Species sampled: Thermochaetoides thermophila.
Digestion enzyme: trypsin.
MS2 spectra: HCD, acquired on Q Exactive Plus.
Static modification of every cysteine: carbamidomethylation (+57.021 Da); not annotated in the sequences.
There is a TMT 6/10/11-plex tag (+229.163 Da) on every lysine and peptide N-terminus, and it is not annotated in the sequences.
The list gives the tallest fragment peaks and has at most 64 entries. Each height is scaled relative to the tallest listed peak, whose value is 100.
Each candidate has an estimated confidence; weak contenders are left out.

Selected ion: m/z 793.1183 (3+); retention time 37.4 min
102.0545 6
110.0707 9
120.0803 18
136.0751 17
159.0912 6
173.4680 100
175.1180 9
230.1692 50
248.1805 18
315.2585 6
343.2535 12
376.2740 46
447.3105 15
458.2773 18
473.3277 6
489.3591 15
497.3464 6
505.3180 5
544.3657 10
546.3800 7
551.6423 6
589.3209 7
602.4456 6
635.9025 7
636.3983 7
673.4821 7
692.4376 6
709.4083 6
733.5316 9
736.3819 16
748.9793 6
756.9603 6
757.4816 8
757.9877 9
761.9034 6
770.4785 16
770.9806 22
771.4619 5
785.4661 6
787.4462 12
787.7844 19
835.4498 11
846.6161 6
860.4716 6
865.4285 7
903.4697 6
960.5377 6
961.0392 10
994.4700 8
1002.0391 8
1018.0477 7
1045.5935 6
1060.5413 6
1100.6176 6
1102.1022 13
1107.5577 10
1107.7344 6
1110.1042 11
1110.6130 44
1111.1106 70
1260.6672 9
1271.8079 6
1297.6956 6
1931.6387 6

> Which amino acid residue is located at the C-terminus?
Lysine [K].

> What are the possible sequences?
#1 LDMFEELYNFLKK - 99%

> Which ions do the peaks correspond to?
imm(E) = 102.0545 | imm(F) = 120.0803 | imm(Y) = 136.0751 | tag ion = 230.1692 | a1 = 315.2585 | b1 = 343.2535 | y1 = 376.2740 | b2 = 458.2773 | y4²⁺ = 497.3464 | b3 = 589.3209 | y6²⁺ = 635.9025 | y6²⁺ isotope = 636.3983 | y7²⁺ = 692.4376 | y2 = 733.5316 | b4 = 736.3819 | y8²⁺ = 756.9603 | precursor-NH3³⁺ = 787.4462 | precursor-NH3³⁺ isotope = 787.7844 | y3 = 846.6161 | b5 = 865.4285 | y11²⁺ = 960.5377 | y11²⁺ isotope = 961.0392 | b6 = 994.4700 | y12²⁺ = 1018.0477 | b7 = 1107.5577 | y5 = 1107.7344

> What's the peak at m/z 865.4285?
m/z 865.4285 is identified as b5, representing the first 5 residues (LDMFE), charge 1+.

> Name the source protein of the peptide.
Importin N-terminal domain-containing protein (CTHT_0022490, G0S4E1, Chaetomium thermophilum), residues 632 to 644.

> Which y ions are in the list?
y1, y2, y3, y4, y5, y6, y7, y8, y11 and y12.